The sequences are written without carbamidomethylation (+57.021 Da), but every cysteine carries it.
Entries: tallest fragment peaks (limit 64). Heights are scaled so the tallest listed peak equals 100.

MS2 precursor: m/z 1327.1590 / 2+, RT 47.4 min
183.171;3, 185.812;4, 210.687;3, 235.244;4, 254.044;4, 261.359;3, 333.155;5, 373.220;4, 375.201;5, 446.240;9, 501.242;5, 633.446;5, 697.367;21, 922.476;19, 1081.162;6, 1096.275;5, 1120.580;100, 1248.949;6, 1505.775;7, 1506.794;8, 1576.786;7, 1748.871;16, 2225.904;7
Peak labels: {"375.201": "b4", "446.240": "b5", "501.242": "y3", "697.367": "y5", "922.476": "y7", "1120.580": "y9", "1505.775": "y13", "1506.794": "y13 isotope", "1748.871": "y16"}
ID: GGFIALSQMGDANASIPTPQPVYYR 90%
Error: +1.1 ppm; Share of listed intensity explained: 74%; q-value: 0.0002; Protein's organism: Helicobacter pylori; Measured neutral mass: 2652.303 Da; Stretches of unproven order: G1-I4, L6-M9, G10-A12, N13-I16, P17-T18, P19-Q20, P21-V22, Y23-R25

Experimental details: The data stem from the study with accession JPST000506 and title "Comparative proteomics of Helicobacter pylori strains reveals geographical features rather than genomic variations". Sample conditions: organism: Helicobacter pylori. Digestion: trypsin.